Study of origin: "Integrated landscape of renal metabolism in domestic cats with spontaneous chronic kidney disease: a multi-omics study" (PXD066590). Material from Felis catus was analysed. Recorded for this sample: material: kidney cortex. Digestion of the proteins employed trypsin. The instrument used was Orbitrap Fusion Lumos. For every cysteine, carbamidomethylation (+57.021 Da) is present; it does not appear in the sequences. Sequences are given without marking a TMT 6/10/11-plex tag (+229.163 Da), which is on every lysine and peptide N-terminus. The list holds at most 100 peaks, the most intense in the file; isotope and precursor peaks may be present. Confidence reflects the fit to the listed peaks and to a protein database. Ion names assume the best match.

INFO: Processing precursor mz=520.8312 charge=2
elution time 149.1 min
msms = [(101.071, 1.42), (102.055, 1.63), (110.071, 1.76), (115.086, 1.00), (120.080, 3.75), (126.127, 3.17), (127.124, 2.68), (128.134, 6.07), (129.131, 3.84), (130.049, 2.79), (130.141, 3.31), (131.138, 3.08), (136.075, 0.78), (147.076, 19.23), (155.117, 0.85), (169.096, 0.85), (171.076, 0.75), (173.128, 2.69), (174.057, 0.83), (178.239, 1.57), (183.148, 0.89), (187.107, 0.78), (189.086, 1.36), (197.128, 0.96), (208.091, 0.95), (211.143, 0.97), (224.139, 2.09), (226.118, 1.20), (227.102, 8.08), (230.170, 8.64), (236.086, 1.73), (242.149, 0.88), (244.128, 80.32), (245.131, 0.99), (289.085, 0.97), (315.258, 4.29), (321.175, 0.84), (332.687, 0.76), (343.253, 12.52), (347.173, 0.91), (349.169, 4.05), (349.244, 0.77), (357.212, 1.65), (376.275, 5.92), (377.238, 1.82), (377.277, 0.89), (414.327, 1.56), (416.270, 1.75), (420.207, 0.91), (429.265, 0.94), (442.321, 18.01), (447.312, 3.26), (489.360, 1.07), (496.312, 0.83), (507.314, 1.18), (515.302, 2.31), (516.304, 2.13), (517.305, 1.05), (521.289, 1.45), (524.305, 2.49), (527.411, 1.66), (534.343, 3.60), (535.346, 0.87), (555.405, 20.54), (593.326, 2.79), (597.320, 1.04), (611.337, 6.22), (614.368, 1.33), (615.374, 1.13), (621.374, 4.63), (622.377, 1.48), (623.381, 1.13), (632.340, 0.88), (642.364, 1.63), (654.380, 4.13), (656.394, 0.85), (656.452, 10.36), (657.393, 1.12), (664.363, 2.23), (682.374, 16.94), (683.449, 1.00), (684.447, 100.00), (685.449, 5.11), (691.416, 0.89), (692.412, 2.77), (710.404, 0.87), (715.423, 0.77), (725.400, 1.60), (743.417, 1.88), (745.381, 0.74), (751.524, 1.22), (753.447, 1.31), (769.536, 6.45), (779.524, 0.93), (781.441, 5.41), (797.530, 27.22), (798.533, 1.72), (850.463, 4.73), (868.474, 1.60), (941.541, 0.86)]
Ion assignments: 147.08 y1 | 244.13 y2 | 357.21 y3 | 343.25 b1 | 442.32 b2 | 555.41 b3 | 684.45 b4 | 797.53 b5 | 226.12 y2-18 | 227.10 y2-17 | 779.52 b5-18 | 315.26 a1 | 414.33 a2 | 527.41 a3 | 656.45 a4 | 769.54 a5 | 183.15 LP-28 internal | 211.14 LP internal | 101.07 immonium Q | 102.06 immonium E | 230.17 whole tag | 126.13 reporter | 127.12 reporter | 128.13 reporter | 129.13 reporter | 130.14 reporter | 131.14 reporter | 245.13 y2 13C | 685.45 b4 13C | 798.53 b5 13C
Assignment: IVLELPQ
Confidence: probable
Alternatives: LVLELPQ (outside chance)
Mass alone cannot separate the I and L versions.
Formula: C46[13C]4H86N9[15N]O13
Bonds covered: 6 of 6
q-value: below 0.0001
Order taken from the database: none